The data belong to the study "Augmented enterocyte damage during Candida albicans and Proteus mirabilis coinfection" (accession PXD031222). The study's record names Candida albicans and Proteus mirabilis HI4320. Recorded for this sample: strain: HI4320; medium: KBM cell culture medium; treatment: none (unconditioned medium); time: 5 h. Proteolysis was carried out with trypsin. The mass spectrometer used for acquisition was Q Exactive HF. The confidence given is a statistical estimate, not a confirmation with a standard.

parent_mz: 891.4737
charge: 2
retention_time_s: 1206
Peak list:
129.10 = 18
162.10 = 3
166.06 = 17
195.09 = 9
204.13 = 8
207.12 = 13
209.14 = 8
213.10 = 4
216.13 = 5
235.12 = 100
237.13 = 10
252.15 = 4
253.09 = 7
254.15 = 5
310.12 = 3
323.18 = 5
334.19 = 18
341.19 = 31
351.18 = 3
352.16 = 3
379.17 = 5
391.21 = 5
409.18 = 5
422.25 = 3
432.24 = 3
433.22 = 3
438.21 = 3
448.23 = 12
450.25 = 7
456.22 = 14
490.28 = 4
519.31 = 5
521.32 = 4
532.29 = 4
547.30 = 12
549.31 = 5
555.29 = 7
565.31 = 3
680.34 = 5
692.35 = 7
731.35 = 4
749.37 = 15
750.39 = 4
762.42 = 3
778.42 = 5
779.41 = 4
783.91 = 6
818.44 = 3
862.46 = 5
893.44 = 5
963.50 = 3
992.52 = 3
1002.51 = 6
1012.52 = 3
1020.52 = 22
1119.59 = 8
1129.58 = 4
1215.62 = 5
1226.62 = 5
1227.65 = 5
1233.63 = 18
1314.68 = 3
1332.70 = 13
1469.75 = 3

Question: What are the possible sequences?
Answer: SKPHVNVGTIGHVDHGK
How sure: 0.99

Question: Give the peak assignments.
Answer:
341.19: y3
1020.52: y10
1233.63: y12
334.19: int. PHV
129.10: y1-H2O
749.37: y7
456.22: y4
1332.70: y13
547.30: int. PHVNV
448.23: int. PHVN
204.13: y2
1119.59: y11
555.29: y5
450.25: b4
692.35: y6
1002.51: y10-H2O
783.91: y15 2+
409.18: int. GHVD
549.31: b5
1215.62: y12-H2O
862.46: y8
216.13: b2
323.18: y3-H2O
532.29: b5-NH3
731.35: y7-H2O
521.32: a5
1314.68: y13-H2O
963.50: y9
422.25: a4
352.16: int. HVD
351.18: int. HVN
432.24: b4-H2O
438.21: y4-H2O
433.22: b4-NH3
310.12: int. DHG
762.42: b7